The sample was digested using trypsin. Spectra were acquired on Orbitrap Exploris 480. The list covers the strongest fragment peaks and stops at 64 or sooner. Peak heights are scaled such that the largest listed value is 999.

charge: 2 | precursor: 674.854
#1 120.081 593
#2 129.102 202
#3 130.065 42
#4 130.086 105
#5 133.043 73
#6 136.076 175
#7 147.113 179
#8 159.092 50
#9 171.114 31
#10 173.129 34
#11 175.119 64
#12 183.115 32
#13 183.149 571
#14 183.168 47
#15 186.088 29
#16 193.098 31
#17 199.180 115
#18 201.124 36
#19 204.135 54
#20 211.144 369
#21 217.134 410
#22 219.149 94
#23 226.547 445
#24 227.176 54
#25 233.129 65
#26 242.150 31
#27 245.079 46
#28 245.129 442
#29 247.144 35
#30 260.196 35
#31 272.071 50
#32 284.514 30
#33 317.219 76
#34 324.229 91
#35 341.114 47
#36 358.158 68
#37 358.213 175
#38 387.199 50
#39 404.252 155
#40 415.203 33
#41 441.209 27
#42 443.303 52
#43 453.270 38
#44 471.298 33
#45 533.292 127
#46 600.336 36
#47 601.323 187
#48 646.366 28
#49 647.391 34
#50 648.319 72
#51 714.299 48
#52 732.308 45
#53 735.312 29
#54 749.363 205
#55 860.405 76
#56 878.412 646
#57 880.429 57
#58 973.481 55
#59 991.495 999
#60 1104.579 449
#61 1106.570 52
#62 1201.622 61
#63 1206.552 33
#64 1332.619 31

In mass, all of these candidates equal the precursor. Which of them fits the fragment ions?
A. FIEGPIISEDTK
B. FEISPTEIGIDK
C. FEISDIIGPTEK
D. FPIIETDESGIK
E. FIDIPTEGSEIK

D, i.e. FPIIETDESGIK. Series b and y, matched ions: 3 for A, 3 for B, 3 for C, 16 for D and 5 for E.

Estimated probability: 99%
Fragment matches: 120.081: immonium F, 129.102: y1-H2O, 130.086: y1-NH3, 147.113: y1, 171.114: GI internal, 183.149: PI-CO internal, 199.180: II-CO internal, 211.144: PI internal, 217.134: a2, 227.176: II internal, 245.079: DE internal, 245.129: b2, 260.196: y2, 317.219: y3, 324.229: PII internal, 358.213: b3, 404.252: y4, 443.303: a4, 453.270: PIIE internal, 471.298: b4, 533.292: y5, 600.336: b5, 601.323: y11++, 648.319: y6, 749.363: y7, 860.405: y8-H2O, 878.412: y8, 973.481: y9-H2O, 991.495: y9, 1104.579: y10, 1201.622: y11